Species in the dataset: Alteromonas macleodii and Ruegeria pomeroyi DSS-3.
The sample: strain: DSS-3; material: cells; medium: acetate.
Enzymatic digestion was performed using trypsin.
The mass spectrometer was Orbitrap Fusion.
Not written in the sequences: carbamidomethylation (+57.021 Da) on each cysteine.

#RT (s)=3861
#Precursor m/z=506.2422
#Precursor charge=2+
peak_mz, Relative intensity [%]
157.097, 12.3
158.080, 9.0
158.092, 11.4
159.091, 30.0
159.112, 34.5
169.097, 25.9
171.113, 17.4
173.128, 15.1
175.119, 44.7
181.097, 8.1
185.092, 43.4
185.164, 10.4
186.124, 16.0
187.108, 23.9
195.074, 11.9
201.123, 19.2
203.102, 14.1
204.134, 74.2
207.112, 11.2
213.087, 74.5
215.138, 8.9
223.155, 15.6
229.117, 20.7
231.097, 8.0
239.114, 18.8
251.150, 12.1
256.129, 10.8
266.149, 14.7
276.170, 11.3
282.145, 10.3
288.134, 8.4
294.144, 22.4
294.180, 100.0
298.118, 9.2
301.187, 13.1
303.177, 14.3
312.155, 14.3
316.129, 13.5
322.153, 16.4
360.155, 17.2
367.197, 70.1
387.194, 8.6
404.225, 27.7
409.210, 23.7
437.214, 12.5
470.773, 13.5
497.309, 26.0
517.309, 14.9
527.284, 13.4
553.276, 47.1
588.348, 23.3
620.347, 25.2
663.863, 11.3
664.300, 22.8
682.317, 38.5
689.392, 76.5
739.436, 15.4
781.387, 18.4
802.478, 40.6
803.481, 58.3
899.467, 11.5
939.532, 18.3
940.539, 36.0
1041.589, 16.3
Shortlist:
#1 ETVEWYGK (99%)
Modified residues: none
Monoisotopic mass: 1010.4709 Da
Intensity explained: 28%
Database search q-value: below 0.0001
Protein match: Glyoxalase family protein (SPO0680, Q5LVM0)
Order not shown by the fragments: E1-T2, G7-K8
Fragment annotation: Imm-W (159.091), y2-H2O+ (186.124), y2-NH3+ (187.108), a2+ (203.102), y2+ (204.134), b2-H2O+ (213.087), b2+ (231.097), b3-H2O+ (312.155), y3+ (367.197), y4+ (553.276), y5+ (682.317), y6+ (781.387)
Probable co-eluting peptide: LCEIPVGPK [z=2] - y3+ (301.187), y5+ (497.309), y7+ (739.436), y8+ (899.467)